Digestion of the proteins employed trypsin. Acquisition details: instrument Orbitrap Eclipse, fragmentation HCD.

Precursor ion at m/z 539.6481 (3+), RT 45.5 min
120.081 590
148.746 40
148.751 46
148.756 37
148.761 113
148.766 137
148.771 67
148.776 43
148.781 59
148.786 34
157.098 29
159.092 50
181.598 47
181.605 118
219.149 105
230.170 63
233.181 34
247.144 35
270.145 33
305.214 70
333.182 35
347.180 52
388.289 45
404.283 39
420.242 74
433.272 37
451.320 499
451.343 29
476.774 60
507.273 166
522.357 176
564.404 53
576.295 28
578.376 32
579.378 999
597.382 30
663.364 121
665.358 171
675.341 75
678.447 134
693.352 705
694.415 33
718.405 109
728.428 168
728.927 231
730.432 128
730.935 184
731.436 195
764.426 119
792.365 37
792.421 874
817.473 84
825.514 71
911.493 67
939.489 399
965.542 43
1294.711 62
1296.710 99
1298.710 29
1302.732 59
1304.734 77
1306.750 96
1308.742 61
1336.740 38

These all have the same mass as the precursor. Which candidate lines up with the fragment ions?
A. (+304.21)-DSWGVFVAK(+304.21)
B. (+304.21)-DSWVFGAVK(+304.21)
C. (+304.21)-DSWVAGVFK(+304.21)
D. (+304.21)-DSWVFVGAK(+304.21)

The answer is D. The b and y ions that match come to 5 for A, 8 for B, 6 for C and 10 for D.

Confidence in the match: 99%
Fragment annotation:
120.081	imm(F)
157.098	int(VG)
159.092	imm(W)
219.149	int(VF-CO)
247.144	int(VF)
305.214	tag ion
420.242	b1
451.320	y1
507.273	b2
522.357	y2
579.378	y3
665.358	a3
675.341	b3-H2O
678.447	y4
693.352	b3
764.426	a4
792.421	b4
825.514	y5
911.493	a5
939.489	b5